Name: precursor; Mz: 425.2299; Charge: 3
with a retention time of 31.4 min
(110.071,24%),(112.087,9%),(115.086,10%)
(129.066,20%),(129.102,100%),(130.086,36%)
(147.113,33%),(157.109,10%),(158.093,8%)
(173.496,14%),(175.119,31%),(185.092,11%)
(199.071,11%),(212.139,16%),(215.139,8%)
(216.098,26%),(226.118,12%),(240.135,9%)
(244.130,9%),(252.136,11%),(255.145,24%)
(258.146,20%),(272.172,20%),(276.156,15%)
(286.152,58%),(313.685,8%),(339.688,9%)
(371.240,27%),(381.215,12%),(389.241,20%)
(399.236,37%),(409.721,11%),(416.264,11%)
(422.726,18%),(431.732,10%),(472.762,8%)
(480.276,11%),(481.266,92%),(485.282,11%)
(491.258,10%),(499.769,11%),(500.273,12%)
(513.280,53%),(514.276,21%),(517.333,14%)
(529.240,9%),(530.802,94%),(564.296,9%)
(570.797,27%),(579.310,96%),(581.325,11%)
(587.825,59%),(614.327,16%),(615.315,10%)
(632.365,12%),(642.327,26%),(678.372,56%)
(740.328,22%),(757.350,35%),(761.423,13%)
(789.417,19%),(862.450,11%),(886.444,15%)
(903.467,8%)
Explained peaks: 147.11 -> y1 +K; 276.16 -> y2 +E; 389.24 -> y3 +L; 517.33 -> y4 +K; 632.37 -> y5 +D; 286.15 -> b2 +RE; 399.24 -> b3 +L; 513.28 -> b4 +N; 642.33 -> b5 +E; 757.35 -> b6 +D; 499.77 -> b8 2+ +KL; 564.30 -> b9 2+ +E; 129.10 -> y1-H2O; 130.09 -> y1-NH3; 258.15 -> y2-H2O; 740.33 -> b6-NH3; 491.26 -> b8-NH3 2+; 371.24 -> a3; 485.28 -> a4; 614.33 -> a5; 112.09 -> imm R-NH3; 500.27 -> b8 2+ M+1
Candidate: RELNEDKLEK (99%)
Molecular formula: C53H92N16O20
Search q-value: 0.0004
Protein match: Nucleolar protein 56 (NOP56, O00567)
Protein positions: 221-230

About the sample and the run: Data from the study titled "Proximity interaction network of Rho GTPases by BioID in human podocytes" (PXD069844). This one is from Homo sapiens. Experimental condition: material: immortalized podocytes, streptavidin pulldown. The peptides come from proteins digested with trypsin. Acquisition instrument: Orbitrap Fusion.